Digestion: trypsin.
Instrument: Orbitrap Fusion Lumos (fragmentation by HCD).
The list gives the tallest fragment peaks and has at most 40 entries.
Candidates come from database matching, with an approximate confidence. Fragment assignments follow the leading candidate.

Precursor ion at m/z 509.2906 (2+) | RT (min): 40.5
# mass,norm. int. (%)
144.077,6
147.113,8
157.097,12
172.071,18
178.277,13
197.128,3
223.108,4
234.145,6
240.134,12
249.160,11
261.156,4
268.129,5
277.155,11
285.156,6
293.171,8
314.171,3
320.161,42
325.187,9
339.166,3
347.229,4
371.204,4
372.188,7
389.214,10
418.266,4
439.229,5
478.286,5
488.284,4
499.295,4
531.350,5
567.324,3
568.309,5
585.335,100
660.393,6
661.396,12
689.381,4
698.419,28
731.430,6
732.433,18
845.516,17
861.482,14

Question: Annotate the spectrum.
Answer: 147.113 = y1; 261.156 = y2; 389.214 = y3; 488.284 = y4; 585.335 = y5; 293.171 = y5++; 698.419 = y6; 861.482 = y7; 157.097 = b1; 320.161 = b2; 371.204 = y3-H2O; 372.188 = y3-NH3; 568.309 = y5-NH3; 197.128 = int. PV; 249.160 = int. YL-CO; 277.155 = int. YL; 325.187 = int. PVQ; 439.229 = int. PVQN

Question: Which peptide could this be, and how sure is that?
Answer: (+43.01)-LYLPVQNK, 0.90

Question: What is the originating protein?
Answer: Cilia- and flagella-associated protein 20 (CFAP20, Q9Y6A4, Homo sapiens), residues 183 to 190 (not unique: other genes encoding it, 1).

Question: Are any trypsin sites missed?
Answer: No.